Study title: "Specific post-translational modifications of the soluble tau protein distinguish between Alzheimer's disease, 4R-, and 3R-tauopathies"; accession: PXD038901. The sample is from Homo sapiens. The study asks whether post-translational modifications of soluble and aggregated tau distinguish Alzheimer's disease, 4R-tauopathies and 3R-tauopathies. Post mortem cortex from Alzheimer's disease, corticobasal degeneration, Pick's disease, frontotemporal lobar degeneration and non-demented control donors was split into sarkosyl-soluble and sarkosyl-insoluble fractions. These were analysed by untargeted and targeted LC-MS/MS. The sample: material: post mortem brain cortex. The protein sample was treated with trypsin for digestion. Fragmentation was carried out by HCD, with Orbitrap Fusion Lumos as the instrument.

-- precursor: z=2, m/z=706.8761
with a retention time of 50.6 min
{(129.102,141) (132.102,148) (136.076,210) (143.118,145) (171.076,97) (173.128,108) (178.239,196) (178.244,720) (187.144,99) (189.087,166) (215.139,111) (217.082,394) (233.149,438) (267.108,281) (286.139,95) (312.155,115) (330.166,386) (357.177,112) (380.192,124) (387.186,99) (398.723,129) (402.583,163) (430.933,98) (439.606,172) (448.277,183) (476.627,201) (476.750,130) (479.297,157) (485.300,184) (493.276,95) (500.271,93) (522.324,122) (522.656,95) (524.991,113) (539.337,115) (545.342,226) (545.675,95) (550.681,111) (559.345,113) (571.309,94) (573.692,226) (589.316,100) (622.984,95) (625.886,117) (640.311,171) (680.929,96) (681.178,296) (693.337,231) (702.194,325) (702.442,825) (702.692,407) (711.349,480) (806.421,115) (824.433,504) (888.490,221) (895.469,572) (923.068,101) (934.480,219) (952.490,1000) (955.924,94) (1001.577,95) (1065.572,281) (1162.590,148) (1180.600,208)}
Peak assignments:
y1 132.102
internal DT-CO 189.087
y2-H2O 215.139
internal DT 217.082
y2 233.149
b2 267.108
internal GID 286.139
y3-H2O 330.166
internal AGID 357.177
b3 380.192
internal GIDT 387.186
b9²⁺ 476.750
b4 493.276
y5-H2O 500.271
y6-H2O 571.309
y6 589.316
b5 640.311
b6-H2O 693.337
b6 711.349
b7-H2O 806.421
b7 824.433
b9-CH4SO 888.490
b8 895.469
b9-H2O 934.480
b9 952.490
b10-CH4SO 1001.577
b10 1065.572
b11-H2O 1162.590
b11 1180.600
Peptide candidates:
  EHLLM(ox)ALAGIDTL | 0.99
Formula: C62H105N15O20S | Monoisotopic mass: 1411.7381 Da | Precursor mass error: -0.3 ppm | Backbone bonds with an ion: 11 of 12 | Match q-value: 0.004 | From protein: Basement membrane-specific heparan sulfate proteoglycan core protein (HSPG2, P98160) | Residues: 1075-1087 | Observed mass: 1411.738 Da | Specificity: one end was not made by the enzyme